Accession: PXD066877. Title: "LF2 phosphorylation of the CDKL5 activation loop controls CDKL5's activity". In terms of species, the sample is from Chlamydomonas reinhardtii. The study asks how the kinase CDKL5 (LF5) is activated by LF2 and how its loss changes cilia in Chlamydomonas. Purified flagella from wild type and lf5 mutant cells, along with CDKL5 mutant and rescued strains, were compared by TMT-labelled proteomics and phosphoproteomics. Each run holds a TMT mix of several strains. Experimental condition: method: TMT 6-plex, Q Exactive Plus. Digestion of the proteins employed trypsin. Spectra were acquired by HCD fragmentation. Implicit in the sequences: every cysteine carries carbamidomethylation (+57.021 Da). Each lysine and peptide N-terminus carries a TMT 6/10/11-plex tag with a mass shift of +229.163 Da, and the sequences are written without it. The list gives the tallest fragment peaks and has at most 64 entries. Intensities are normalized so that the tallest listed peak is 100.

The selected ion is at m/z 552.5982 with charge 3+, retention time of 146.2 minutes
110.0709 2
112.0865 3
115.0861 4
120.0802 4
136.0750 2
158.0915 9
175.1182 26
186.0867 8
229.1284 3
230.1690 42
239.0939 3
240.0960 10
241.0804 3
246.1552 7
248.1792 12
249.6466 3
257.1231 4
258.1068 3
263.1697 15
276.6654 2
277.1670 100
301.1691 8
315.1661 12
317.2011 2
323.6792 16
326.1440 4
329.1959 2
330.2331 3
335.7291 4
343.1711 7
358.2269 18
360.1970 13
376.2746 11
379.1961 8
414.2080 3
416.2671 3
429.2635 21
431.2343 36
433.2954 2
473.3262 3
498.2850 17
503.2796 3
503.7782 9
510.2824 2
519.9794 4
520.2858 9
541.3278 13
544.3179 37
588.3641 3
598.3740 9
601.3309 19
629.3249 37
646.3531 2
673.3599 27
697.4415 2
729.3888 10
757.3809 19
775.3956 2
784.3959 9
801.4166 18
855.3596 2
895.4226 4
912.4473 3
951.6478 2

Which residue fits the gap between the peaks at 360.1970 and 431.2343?
A residue mass of 71.0371, that of alanine (A), matches the observed gap of 71.0373.

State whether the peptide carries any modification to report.
Yes. Present: phosphorylation on S3.

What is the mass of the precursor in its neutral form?
Take the m/z, subtract 1.00728, multiply what remains by 3, and you get 1654.773 Da.

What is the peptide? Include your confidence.
QAS(ph)MQQELANAR (prob. 0.99)

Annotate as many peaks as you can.
112.0865 immonium R-NH3
158.0915 y1-NH3
175.1182 y1
186.0867 internal-AN
229.1284 y2-NH3
230.1690 tag ion
240.0960 internal-QE-H2O
246.1552 y2
257.1231 internal-QQ
258.1068 internal-QE
330.2331 a1
343.1711 y3-NH3
358.2269 b1
360.1970 y3
414.2080 y4-NH3
429.2635 b2
431.2343 y4
498.2850 b3-H3PO4
544.3179 y5
629.3249 b4-H3PO4
673.3599 y6
757.3809 b5-H3PO4
784.3959 y7-NH3
801.4166 y7
855.3596 b5
912.4473 y8-NH3

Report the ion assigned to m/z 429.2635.
The m/z 429.2635 peak is b2, meaning the first 2 residues (QA), charge 1+.

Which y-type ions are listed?
y1, y2, y3, y4, y5, y6 and y7.

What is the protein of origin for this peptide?
Cilia- and flagella-associated protein 45 (CFAP45, A8I9E8), residues 369 to 380.